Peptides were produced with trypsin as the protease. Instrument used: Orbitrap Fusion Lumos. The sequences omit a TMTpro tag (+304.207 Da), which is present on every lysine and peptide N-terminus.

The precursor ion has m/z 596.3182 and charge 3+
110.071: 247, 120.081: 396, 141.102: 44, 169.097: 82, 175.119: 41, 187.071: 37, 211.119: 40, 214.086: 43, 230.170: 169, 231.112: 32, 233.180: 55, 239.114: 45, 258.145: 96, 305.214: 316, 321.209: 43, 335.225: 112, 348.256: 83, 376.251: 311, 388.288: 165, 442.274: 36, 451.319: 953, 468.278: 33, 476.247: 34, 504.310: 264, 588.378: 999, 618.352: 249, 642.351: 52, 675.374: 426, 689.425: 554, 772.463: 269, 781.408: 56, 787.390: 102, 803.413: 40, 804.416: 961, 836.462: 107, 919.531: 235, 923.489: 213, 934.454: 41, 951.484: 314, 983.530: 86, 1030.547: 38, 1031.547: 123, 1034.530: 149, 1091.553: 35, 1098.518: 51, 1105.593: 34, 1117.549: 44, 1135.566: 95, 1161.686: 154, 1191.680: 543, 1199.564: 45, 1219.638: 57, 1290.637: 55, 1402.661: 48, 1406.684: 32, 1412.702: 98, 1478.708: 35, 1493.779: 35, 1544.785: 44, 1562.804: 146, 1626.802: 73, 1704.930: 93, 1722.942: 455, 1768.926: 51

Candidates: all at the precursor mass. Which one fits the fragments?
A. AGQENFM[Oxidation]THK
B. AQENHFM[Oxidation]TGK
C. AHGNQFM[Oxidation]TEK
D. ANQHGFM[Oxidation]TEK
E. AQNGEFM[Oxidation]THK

E
Tally of matched b and y ions: 10 for A, 3 for B, 2 for C, 3 for D and 13 for E.

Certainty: near certain
Fragment ions:
110.071 immonium H
120.081 immonium F
187.071 GE internal
211.119 TH-28 internal
239.114 TH internal
305.214 intact tag
348.256 a1
376.251 b1
451.319 y1
504.310 b2
588.378 y2
618.352 b3
675.374 b4
689.425 y3
772.463 y4-64
787.390 b5-17
804.416 b5
836.462 y4
919.531 y5-64
923.489 a6
934.454 b6-17
951.484 b6
983.530 y5
1098.518 b7
1105.593 y7-64
1135.566 b8-64
1199.564 b8
1219.638 y8-64